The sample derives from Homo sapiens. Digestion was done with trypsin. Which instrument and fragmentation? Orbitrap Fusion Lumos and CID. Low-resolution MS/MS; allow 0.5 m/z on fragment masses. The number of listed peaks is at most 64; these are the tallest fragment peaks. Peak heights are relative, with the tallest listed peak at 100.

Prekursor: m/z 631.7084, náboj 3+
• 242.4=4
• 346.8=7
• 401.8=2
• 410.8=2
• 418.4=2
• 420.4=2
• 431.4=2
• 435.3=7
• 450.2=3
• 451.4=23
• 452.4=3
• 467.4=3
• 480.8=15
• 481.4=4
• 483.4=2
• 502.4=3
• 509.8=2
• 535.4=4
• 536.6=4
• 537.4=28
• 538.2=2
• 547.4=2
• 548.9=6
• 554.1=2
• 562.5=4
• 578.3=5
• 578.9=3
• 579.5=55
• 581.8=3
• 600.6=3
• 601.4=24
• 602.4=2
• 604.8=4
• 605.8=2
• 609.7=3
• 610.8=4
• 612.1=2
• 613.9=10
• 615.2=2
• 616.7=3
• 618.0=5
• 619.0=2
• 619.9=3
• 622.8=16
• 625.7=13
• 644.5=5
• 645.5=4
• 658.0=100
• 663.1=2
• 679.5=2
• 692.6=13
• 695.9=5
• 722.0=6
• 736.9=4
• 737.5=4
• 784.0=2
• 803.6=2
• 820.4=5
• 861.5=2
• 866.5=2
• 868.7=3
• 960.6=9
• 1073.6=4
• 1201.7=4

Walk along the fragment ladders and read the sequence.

The neutral mass of the precursor (m/z 631.7084, 3+) is 1892.103 Da.

y series, read from the C-terminus, beginning at water plus a proton (19.018):
y1 451.4: +432.4 = K(+304.21)
y2 579.5: +128.1 = Q
y3 692.6: +113.1 = L/I
Whole peptide (MH+) minus the last y ion: 1200.5 = a gap of unknown composition

b ladder from the N-terminus, baseline proton = 1.007:
b1 418.4: +417.4 = L/I with the terminal +304.21
b2 547.4: +129.0 = E
b? 861.5: +314.1 = maybe Q + W; order not shown
b? 960.6: +99.1 = V
b? 1073.6: +113.0 = L/I
b? 1201.7: +128.1 = Q
Mass difference, last b ion to MH+ minus H2O: 673.4 = a gap of unknown composition

Result: (tmtpro)-LE(314.1 Da)VLQLQK(tmtpro), incomplete where a mass is shown. Mass does not tell L from I, so L stands for either.

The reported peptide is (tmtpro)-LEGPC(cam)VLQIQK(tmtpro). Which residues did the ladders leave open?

GPC(cam) accounts for the 314.1 gap (calc. 314.105).
The peptide's calculated mass is 1892.105 Da.

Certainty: 99%
Annotation:
418.4,b1
451.4,y1
452.4,y1 M+1
467.4,y5(2+)
480.8,b6(2+)
537.4,b7(2+)
547.4,b2
579.5,y2
601.4,b8(2+)
625.7,precursor-18(3+)
658.0,b9(2+)
692.6,y3
722.0,b10(2+)
803.6,y4-17
861.5,b5
960.6,b6
1073.6,b7
1201.7,b8